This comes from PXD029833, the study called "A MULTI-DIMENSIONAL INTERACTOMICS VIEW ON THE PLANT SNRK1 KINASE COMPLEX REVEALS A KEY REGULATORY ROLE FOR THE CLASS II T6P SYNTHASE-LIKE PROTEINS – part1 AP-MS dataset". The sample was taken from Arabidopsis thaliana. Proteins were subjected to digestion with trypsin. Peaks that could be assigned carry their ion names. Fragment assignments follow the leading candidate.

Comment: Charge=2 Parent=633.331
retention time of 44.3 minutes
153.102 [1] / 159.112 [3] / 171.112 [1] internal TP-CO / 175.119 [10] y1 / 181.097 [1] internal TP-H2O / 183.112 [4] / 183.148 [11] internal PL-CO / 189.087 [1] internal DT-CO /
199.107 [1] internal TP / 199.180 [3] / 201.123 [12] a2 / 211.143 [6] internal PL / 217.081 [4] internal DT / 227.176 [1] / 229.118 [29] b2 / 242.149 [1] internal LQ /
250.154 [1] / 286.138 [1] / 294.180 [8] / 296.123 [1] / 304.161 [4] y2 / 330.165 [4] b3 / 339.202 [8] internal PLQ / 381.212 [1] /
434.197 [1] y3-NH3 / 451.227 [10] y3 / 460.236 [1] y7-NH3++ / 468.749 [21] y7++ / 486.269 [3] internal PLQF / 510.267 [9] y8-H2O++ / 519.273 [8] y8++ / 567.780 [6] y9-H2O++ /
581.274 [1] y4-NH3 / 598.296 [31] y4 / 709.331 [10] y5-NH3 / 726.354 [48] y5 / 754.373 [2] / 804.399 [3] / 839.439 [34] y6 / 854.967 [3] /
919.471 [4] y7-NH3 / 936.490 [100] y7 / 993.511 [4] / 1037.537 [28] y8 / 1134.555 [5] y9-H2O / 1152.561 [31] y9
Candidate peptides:
1. IDTPLQFFER 99%
Elemental formula: C59H88N14O17
Monoisotopic mass: 1264.6452 Da
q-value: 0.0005
Measured neutral mass: 1264.647 Da